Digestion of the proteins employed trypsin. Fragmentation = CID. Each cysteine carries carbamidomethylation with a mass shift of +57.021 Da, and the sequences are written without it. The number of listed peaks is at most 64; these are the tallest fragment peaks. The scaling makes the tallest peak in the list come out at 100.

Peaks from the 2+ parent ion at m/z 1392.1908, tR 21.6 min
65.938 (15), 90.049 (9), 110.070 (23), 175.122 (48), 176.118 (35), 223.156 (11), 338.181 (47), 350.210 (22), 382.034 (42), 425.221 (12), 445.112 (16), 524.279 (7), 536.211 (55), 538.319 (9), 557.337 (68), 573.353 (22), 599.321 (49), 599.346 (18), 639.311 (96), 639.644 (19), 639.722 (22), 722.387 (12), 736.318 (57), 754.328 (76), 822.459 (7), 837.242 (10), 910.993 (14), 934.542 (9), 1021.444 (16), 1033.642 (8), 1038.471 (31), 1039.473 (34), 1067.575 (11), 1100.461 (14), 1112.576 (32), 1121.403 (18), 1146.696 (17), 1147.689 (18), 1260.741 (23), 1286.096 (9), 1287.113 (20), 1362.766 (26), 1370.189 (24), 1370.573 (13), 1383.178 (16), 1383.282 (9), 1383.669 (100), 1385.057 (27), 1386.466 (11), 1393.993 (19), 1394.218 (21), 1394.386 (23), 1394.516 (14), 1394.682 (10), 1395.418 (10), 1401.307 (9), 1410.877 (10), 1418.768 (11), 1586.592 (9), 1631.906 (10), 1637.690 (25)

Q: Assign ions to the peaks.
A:
mz,ion
110.070,Imm-H
175.122,y1
338.181,y2
425.221,y3
524.279,y4
538.319,b5-H2O
639.311,y5
736.318,y6-H2O
754.328,y6
934.542,b8
1021.444,y8-NH3
1038.471,y8
1039.473,y8+i
1146.696,b10
1147.689,b10+i
1260.741,b11
1286.096,y21²⁺
1383.178,p-H2O²⁺
1383.669,p-NH3²⁺
1637.690,y13

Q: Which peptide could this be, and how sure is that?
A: IVETLQHIVLNNQQDFHDDVSYR (prob. 0.99)

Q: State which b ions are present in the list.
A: b8, b10 and b11.

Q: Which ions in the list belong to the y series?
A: y1, y2, y3, y4, y5, y6, y8, y13 and y21.

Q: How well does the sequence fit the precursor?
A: Theory gives m/z 1392.1910; the error is then -0.1 ppm.